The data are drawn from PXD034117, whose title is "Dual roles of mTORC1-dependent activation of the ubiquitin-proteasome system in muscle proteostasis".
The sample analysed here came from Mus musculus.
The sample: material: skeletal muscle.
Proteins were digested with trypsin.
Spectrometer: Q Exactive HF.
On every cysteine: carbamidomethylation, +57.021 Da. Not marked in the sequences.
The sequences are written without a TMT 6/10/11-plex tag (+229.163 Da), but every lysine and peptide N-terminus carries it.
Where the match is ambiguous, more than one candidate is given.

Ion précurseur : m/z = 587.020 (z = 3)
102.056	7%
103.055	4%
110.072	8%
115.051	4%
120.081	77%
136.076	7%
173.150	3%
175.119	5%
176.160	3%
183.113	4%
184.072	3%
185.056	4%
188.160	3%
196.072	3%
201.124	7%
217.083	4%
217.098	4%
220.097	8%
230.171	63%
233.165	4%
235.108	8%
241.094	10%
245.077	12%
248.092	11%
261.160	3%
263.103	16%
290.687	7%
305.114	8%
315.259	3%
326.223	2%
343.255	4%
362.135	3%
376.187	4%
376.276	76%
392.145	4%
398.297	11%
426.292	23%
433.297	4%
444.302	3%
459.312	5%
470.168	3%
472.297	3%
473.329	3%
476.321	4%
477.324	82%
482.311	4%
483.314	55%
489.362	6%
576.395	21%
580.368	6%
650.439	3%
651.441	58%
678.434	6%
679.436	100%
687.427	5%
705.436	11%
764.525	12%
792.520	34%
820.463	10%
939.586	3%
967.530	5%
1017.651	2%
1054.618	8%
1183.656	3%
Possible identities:
- PVGPVIFDEVTK: 0.99
Modified residues: only the fixed ones
Calculated monoisotopic mass: 1758.0333 Da
Bond coverage: 10 of 11
Protein: Titin (Ttn, A2ASS6)
Position in protein: 18704-18715
Taxon: Mus musculus
Neutral mass: 1758.038 Da
Residues whose order the peaks leave open: P1-V2
Labelled peaks: 102.06 (imm. E), 120.08 (imm. F), 183.11 (VT-H2O internal), 201.12 (VT internal), 217.08 (DE-CO internal), 230.17 (cleaved tag), 233.17 (IF-CO internal), 235.11 (FD-CO internal), 245.08 (DE internal), 261.16 (IF internal), 263.10 (FD internal), 376.19 (IFD internal), 376.28 (y1), 392.15 (FDE internal), 398.30 (a2), 426.29 (b2), 459.31 (y2-H2O), 477.32 (y2), 483.31 (b3), 576.40 (y3), 580.37 (b4), 651.44 (a5), 679.44 (b5), 687.43 (y4-H2O), 705.44 (y4), 764.53 (a6), 792.52 (b6), 820.46 (y5), 939.59 (b7), 967.53 (y6), 1054.62 (b8), 1183.66 (b9)